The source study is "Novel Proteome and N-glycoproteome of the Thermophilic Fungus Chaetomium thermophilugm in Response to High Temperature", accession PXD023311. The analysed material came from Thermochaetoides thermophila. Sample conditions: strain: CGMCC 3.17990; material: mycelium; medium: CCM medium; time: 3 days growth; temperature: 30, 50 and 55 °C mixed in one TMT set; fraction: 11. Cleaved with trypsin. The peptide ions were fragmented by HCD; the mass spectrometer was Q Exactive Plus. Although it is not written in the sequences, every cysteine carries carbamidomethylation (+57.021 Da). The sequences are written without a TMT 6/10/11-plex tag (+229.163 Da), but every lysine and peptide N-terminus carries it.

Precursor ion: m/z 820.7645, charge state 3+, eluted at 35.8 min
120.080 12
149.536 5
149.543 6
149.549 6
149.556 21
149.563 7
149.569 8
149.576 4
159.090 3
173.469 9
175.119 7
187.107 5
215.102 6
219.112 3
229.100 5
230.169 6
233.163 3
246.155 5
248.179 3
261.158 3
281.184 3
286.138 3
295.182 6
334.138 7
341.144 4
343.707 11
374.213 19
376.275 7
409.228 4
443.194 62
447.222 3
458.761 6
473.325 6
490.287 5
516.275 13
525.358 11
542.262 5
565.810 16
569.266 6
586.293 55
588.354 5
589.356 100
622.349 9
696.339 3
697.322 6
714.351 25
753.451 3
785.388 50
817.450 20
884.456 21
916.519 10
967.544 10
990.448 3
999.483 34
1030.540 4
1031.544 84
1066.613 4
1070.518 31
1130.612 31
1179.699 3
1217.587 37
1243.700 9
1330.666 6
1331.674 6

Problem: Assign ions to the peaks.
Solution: 175.119: y1+, 246.155: y2+, 374.213: y3+, 586.293: y5+, 714.351: y6+, 785.388: y7+, 884.456: y8+, 999.483: y9+, 1070.518: y10+, 1217.587: y11+, 1330.666: y12+, 490.287: b2+, 589.356: b3+, 817.450: b5+, 916.519: b6+, 1031.544: b7+, 1130.612: b8+, 1243.700: b9+, 569.266: y5-NH3+, 696.339: y6-H2O+, 697.322: y6-NH3+, 525.358: b3-CH4SO+, 753.451: b5-CH4SO+, 967.544: b7-CH4SO+, 1066.613: b8-CH4SO+, 1179.699: b9-CH4SO+, 187.107: internal-VD-CO, 215.102: internal-VD, 219.112: internal-FA, 229.100: internal-PM, 233.163: internal-IF-CO, 261.158: internal-IF, 286.138: internal-ADV, 334.138: internal-FAD, 341.144: internal-QPD, 443.194: internal-PMVD, 447.222: internal-IFAD, 542.262: internal-PMVDV, 120.080: Imm-F, 230.169: whole tag, 1331.674: y12+ M+1

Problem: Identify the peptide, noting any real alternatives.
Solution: M(ox)LVPMVDVIFADVAQPDQAR, 99%

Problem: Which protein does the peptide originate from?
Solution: rRNA 2'-O-methyltransferase fibrillarin (CTHT_0067980, G0SGY2, Chaetomium thermophilum), residues 218 to 237.

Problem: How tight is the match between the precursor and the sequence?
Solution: theoretical_mz=820.7658; error=-1.6 ppm.

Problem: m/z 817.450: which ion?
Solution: The peak at m/z 817.450 is the ion b5+, which here means the first 5 residues (MLVPM), charge 1+.

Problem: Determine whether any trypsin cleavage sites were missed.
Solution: None present.